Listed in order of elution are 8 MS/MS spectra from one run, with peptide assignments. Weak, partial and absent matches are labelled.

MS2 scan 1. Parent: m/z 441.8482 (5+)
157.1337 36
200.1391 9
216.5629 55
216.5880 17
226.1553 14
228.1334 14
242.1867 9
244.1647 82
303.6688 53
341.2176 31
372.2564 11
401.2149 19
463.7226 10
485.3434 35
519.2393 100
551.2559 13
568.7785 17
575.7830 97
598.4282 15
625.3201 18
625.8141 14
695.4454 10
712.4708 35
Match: VSGHAN[Deamidated]GRDLQLMINLLKPK
ID confidence: probable, 85%
Also possible: VSGHANGRDLQ[Deamidated]LMINLLKPK [unlikely, 5%]
Molecular formula: C96H165N29O28S
Calculated monoisotopic mass: 2204.2100 Da
Intensity explained: 37%
Bond coverage: 7 of 19
Protein match: Ribonuclease J (rnj, A0AAX1K353)
Precursor neutral mass: 2204.205 Da
Stretches of unproven order: V1-Q11, M13-I14, P19-K20
Peak annotations, assuming the first:
y2+	244.1647
y6+	712.4708
y4+	485.3434
int INL	341.2176
b12++	625.3201
b11++	568.7785
y5+	598.4282
y2-H2O+	226.1553
y3+	372.2564
y6-NH3+	695.4454

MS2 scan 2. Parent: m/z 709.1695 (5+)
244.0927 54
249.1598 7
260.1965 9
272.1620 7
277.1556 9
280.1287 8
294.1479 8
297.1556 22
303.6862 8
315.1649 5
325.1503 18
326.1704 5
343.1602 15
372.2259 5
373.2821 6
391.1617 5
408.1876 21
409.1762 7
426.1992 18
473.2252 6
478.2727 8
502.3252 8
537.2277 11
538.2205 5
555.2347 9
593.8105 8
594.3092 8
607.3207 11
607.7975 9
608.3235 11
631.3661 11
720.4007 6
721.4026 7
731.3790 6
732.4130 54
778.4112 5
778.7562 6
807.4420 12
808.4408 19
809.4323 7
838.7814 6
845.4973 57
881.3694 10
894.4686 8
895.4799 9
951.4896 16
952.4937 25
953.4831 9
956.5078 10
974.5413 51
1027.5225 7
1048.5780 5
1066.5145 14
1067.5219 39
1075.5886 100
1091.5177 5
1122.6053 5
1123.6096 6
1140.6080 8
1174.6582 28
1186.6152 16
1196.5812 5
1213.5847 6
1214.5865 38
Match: TAVYDMAEVNLSEVNIHVVGIVPEKTPKPDM[Oxidation]K as its M+2 isotope
ID confidence: likely, 70%
Also possible: nothing close
Precursor neutral mass: 3540.811 Da (M+2 peak)
Peak annotations:
y10+	1186.6152
b8+	881.3694
y10++ 13C	594.3092
y2+	294.1479
y10++	593.8105
b3+	272.1620
y3+	409.1762
y20++	1123.6096
y6+	731.3790
y3-H2O+	391.1617
y21+++	778.4112

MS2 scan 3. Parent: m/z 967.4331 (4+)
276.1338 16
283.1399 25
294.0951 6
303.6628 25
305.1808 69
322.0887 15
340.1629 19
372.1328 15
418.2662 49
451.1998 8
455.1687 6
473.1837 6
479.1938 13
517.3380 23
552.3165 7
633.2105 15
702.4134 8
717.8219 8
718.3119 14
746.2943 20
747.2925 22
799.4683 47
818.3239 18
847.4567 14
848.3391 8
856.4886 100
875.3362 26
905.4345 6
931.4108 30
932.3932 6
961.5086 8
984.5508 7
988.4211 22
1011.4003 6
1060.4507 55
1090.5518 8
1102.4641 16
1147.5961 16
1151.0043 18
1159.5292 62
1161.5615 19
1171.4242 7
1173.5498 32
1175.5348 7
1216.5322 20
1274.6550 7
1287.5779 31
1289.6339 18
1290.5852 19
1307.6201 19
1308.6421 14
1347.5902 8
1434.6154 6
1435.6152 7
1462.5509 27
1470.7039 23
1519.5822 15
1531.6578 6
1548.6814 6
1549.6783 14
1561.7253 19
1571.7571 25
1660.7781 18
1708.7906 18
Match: GKPNC[Carbamidomethyl]TC[Carbamidomethyl]IELNFN[Deamidated]PSMYMHTYC[Carbamidomethyl]YQGPGQVITGK
ID confidence: likely, 65%
Also possible: GKPNC[Carbamidomethyl]TC[Carbamidomethyl]IELN[Deamidated]FNPSMYMHTYC[Carbamidomethyl]YQGPGQVITGK [unlikely, 10%]; GKPNC[Carbamidomethyl]TC[Carbamidomethyl]IELNFNPSMYMHTYC[Carbamidomethyl]YQGPGQVITGK as its M+1 isotope [unlikely, 10%]
Protein match: Glutathione biosynthesis bifunctional protein GshAB (gshAB, Q8DW15)
Precursor neutral mass: 3865.703 Da
Peak annotations, assuming the first:
y9+	856.4886
y3+	305.1808
y20++	1159.5292
b9+	1060.4507
y4+	418.2662
y8+	799.4683
b10+	1173.5498
b11+	1287.5779
b8+	931.4108
int QGP	283.1399
y14+	1571.7571
y13+	1470.7039
y5+	517.3380
int PSMYMH	747.2925
int PNC[Carbamidomethyl]TC[Carbamidomethyl]I	746.2943
y12+	1307.6201
int QGPG	340.1629
y22++	1290.5852
b7+	818.3239
y20-NH3++	1151.0043
y12-H2O+	1289.6339
y15+	1708.7906
y19-NH3++	1102.4641
y11+	1147.5961
int PNC[Carbamidomethyl]TC[Carbamidomethyl]	633.2105
int PNC[Carbamidomethyl]	372.1328
b13+	1549.6783
int PSMY	479.1938
y23++	1347.5902
b12++	717.8219
y7+	702.4134
y10+	984.5508
int PNC[Carbamidomethyl]T	473.1837
b13-H2O+	1531.6578

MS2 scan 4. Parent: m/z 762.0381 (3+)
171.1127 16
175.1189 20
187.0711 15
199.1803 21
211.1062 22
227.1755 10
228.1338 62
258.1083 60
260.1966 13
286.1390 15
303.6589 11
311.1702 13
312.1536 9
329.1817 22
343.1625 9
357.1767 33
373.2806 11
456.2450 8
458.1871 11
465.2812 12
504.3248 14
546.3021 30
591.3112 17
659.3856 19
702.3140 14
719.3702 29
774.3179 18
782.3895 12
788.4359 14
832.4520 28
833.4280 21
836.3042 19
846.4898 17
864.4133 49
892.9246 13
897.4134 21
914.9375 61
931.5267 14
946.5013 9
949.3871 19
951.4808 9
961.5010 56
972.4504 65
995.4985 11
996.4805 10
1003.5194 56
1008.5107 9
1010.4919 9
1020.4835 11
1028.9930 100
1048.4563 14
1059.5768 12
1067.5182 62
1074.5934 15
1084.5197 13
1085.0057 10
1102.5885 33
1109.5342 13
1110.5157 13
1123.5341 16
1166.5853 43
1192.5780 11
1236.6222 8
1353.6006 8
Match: VQIDTPEEYQGAVIQSLSER plus a sodium ion in place of a proton (+21.982 Da), site not determined
ID confidence: probable, 90%
Also possible: nothing close
Protein match: Large ribosomal subunit assembly factor BipA (typA, A0AAX1JZJ9)
Precursor neutral mass: 2283.092 Da
Peak annotations:
y18++	1028.9930
y17++	972.4504
b2+	228.1338
y16++	914.9375
y15++	864.4133
int QID	357.1767
y6+	719.3702
y7+	832.4520
b2-NH3+	211.1062
int IQS	329.1817
y1+	175.1189
y5+	591.3112
y8+	931.5267
int IQS-H2O	311.1702
y10+	1059.5768
y18-NH3++	1020.4835
b12+	1353.6006
b4+	456.2450

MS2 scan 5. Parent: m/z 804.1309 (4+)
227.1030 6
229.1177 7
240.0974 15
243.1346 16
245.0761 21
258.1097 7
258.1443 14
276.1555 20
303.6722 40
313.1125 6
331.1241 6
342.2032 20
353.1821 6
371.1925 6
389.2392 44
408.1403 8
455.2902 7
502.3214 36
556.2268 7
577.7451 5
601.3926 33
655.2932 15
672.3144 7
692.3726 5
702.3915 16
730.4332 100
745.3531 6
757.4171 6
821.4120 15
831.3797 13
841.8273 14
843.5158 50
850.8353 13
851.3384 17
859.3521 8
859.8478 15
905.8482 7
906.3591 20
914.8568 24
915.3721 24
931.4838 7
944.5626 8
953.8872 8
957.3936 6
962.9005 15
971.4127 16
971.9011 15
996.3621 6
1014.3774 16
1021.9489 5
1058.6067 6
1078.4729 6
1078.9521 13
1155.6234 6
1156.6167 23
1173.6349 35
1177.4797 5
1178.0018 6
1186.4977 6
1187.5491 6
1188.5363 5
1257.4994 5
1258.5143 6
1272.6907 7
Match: unassigned
Precursor neutral mass: 3212.494 Da

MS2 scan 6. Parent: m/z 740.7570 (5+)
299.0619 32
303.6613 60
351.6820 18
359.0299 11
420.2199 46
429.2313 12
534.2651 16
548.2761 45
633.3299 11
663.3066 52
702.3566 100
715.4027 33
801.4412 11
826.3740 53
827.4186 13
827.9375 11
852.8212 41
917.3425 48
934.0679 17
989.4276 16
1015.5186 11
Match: SVLEWLSC[Carbamidomethyl]EVHPFENKPVMIVGASYYDQGTSR as its M+1 isotope
ID confidence: possible, 50%
Also possible: SVLEWLSC[Carbamidomethyl]EVHPFEN[Deamidated]KPVMIVGASYYDQGTSR [unlikely, 10%]
Precursor neutral mass: 3698.749 Da (M+1 peak)
Peak annotations, assuming the first:
y7+	826.3740
y6+	663.3066
y4+	420.2199
y5+	548.2761
y8+	989.4276
b4+	429.2313

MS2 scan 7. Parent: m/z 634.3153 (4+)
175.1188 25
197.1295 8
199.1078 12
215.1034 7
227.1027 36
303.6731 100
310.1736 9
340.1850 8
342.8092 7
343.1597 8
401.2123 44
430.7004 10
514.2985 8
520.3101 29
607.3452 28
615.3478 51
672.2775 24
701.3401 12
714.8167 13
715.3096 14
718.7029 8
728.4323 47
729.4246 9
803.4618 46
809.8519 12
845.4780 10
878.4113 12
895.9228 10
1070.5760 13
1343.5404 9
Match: FKPEIEEFIGEFNLPVSPLYK + a calcium ion in place of two protons (+37.947 Da) (site open)
ID confidence: possible, 40%
Also possible: nothing close
Precursor neutral mass: 2533.232 Da
Peak annotations:
b5+	615.3478
y7+	803.4618
y4+	520.3101
y5+	607.3452
y12++	701.3401
b13++	809.8519
y15++	895.9228
y2+	310.1736
int PEI	340.1850

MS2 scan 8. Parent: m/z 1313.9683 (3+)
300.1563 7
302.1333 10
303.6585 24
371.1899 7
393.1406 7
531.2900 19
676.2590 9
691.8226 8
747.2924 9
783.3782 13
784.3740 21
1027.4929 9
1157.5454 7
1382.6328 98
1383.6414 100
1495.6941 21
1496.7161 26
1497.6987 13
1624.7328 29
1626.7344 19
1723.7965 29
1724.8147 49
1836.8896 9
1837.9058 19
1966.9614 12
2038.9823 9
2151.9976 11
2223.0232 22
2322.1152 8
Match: ETAYNDAVEAAAIDLAVAN[Deamidated]AEIVELPEEMIHDEVQR
ID confidence: possible, 55%
Also possible: ETAYNDAVEAAAIDLAVANAEIVELPEEMIHDEVQR as its M+1 isotope [unlikely, 25%]
Precursor neutral mass: 3938.883 Da
Peak annotations, assuming the first:
y11+ 13C	1383.6414
y11+	1382.6328
y13+	1624.7328
y14+	1723.7965
y19+	2223.0232
y12+	1495.6941
y4+	531.2900
y6+	783.3782
y18+	2151.9976
b3+	302.1333
b7-H2O+	747.2924
b6-H2O+	676.2590
y8+	1027.4929
y15+	1836.8896
y11++	691.8226
y20+	2322.1152
int AVE	300.1563
int YND	393.1406
int AVEA	371.1899

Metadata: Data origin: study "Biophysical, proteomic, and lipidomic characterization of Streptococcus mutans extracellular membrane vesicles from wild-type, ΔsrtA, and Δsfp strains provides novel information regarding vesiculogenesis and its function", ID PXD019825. Taxonomy: Streptococcus mutans serotype C. Experimental condition: material: cytoplasmic membrane; medium: Terleckyj defined medium; genotype: wild type. Digestion of the proteins employed trypsin. Source instrument: Q Exactive HF.